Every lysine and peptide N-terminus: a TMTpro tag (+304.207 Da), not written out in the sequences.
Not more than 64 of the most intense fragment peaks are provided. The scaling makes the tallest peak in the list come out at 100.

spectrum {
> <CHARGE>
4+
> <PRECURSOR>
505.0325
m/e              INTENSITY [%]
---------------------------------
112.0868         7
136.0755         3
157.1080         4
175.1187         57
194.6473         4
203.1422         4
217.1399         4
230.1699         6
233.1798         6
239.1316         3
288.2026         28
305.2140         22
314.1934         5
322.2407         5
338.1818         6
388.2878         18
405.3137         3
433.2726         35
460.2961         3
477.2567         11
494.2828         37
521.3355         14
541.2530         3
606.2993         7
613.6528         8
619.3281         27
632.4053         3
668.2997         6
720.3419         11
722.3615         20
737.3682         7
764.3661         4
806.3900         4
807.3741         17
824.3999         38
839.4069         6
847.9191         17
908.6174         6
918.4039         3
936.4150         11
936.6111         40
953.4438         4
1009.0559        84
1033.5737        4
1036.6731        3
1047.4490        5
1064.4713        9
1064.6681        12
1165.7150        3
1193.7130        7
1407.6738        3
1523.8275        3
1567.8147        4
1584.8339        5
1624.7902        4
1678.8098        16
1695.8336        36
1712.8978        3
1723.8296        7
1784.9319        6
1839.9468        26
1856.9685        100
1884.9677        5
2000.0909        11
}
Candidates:
#1 QAKQESNEYRR: confident
PTMs: only the fixed ones
Precursor mass error: +0.6 ppm
Explained intensity: 53%
Protein: Vimentin (Vim, P20152)
Residues: 311-321
Species: Mus musculus
Residues whose order the peaks leave open: A2-K3, N7-E8, Y9-R10
Assignments:
112.0868	R-NH3 immonium
136.0755	Y immonium
157.1080	y1-H2O
175.1187	y1
239.1316	y3-NH3^2
305.2140	whole tag
314.1934	y2-NH3
433.2726	b1
460.2961	b3-NH3^2
477.2567	y3-NH3
494.2828	y3
541.2530	y8^2
606.2993	y4-NH3
632.4053	AKQ internal
720.3419	y5-NH3
737.3682	y5
806.3900	y6-H2O
807.3741	y6-NH3
824.3999	y6
908.6174	a3
936.4150	y7-NH3
936.6111	b3
953.4438	y7
1009.0559	prec^2
1036.6731	a4
1064.4713	y8-NH3
1064.6681	b4
1165.7150	a5
1193.7130	b5
1523.8275	b8
1567.8147	y10-NH3
1584.8339	y10

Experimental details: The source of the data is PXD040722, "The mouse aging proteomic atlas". Derived from Mus musculus. Sample conditions: strain: C57BL/6J; genotype: wild type; mixed in run: ages 6, 15, 24 and 30 months. Protein digestion was performed with trypsin. Acquisition was done on Orbitrap Fusion Lumos.